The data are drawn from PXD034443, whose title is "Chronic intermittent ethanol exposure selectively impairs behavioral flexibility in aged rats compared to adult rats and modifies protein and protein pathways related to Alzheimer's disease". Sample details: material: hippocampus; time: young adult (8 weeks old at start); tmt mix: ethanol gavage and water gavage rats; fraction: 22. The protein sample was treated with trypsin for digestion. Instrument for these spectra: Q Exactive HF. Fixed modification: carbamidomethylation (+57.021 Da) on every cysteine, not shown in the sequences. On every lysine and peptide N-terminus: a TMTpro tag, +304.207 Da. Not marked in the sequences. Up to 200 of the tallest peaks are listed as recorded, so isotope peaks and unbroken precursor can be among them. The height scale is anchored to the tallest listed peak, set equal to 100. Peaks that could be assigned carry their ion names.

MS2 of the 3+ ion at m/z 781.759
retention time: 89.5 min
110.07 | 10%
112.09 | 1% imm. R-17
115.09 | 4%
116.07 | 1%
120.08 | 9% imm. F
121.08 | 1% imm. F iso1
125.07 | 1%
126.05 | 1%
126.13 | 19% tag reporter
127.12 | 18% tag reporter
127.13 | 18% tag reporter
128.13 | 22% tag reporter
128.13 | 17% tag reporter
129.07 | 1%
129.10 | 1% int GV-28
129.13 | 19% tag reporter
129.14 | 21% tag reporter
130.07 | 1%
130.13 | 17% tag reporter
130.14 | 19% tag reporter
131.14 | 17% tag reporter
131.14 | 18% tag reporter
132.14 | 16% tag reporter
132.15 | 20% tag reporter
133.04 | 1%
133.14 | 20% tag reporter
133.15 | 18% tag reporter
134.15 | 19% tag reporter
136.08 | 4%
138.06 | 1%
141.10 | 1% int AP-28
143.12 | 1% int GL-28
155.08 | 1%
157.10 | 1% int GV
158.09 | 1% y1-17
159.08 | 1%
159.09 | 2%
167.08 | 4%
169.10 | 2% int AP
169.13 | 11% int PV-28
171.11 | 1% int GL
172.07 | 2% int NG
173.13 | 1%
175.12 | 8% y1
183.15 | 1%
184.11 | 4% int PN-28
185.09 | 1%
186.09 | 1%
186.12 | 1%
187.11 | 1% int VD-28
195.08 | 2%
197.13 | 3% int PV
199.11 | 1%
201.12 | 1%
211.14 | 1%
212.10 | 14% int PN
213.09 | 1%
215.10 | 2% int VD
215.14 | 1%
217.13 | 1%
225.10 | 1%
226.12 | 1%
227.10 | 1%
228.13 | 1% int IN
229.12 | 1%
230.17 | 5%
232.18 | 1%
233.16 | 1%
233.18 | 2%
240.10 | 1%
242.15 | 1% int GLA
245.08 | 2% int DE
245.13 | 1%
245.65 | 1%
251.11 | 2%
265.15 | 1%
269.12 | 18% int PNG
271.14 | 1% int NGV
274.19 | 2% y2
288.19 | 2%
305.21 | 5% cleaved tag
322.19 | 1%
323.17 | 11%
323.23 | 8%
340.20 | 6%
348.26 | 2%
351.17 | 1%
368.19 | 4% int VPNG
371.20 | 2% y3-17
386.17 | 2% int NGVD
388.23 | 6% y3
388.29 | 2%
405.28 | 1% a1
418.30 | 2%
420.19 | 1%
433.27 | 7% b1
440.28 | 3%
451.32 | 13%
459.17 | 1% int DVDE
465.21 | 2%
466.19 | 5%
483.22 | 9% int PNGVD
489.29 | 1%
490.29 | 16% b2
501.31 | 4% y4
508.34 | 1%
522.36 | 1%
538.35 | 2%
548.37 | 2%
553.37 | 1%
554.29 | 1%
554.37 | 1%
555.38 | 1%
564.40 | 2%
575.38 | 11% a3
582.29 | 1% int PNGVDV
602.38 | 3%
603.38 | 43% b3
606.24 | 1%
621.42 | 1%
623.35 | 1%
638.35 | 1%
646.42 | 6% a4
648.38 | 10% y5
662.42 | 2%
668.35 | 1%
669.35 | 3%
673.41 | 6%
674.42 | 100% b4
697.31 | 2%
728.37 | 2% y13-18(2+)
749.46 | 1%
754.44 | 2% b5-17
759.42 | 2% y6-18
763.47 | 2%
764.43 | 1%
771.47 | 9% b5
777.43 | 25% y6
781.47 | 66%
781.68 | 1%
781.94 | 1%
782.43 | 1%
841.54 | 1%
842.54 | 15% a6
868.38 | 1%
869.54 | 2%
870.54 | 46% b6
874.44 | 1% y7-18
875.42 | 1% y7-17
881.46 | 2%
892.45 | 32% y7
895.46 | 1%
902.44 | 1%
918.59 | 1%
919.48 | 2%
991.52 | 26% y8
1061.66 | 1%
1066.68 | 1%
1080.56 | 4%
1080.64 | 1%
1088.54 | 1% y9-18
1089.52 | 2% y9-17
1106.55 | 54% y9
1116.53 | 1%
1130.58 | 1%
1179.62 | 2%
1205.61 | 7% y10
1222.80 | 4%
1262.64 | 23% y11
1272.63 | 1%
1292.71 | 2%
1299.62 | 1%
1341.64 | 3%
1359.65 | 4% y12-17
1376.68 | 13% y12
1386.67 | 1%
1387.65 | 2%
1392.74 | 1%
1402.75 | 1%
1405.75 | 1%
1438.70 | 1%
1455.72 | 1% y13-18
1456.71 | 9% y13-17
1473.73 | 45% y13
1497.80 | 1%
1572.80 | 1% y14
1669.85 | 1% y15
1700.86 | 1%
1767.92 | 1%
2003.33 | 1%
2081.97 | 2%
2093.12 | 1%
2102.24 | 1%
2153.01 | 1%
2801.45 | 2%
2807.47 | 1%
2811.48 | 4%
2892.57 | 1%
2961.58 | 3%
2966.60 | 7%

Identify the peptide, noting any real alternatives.
QGLAPVPNGVDVDEFINVR, probability 0.99